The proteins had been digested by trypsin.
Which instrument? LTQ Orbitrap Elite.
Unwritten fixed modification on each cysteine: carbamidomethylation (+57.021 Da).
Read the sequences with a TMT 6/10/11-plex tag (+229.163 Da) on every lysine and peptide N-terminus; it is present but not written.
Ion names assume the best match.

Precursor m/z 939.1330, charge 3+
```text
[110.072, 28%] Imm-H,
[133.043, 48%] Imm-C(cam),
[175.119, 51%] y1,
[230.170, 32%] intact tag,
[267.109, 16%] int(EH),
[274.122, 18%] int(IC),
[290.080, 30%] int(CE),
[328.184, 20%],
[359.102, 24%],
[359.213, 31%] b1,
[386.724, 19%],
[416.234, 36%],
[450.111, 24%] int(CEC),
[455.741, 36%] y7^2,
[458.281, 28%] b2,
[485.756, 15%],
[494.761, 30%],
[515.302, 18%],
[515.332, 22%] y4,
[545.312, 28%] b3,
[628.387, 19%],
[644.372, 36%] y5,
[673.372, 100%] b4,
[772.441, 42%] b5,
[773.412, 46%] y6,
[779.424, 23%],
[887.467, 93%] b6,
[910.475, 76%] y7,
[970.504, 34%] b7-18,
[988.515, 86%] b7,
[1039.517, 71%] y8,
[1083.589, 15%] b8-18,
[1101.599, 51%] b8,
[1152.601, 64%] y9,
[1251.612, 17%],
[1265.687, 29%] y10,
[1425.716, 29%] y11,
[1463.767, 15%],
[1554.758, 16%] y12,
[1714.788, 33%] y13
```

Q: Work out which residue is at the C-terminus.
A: Arginine, symbol R.

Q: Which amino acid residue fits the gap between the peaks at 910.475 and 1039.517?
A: A residue mass of 129.043, that of glutamate (E), matches the observed gap of 129.042.

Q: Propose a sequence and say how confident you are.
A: EVSQVDTICECLLEHEEQVLR
Assignment confidence: 99%
Could also be: none

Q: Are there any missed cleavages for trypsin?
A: The peptide contains none.

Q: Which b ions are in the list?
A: b1, b2, b3, b4, b5, b6, b7 and b8.

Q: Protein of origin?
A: Nuclear pore complex protein Nup133 (Nup133, D3Z8B2), residues 690 to 710; it is shared, with other genes numbering 1.